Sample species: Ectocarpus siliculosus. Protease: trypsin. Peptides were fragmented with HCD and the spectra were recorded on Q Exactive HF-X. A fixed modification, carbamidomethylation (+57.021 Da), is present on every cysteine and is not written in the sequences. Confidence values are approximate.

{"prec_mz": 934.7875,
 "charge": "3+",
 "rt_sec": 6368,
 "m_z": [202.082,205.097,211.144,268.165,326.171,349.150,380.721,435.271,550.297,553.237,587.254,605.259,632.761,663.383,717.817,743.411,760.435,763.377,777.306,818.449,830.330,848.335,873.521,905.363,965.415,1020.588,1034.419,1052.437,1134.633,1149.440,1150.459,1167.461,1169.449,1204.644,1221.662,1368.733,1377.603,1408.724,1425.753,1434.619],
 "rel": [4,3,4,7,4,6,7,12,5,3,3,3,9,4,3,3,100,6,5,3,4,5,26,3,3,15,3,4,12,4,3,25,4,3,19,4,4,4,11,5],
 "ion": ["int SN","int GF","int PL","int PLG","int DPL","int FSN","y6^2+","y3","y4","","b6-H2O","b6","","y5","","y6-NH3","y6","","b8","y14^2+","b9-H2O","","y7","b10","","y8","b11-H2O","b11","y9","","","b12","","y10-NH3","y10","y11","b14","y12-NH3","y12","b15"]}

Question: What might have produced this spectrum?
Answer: LDGTM(ox)AGDAGFDPLGFSNFIPLDFLR (very strong)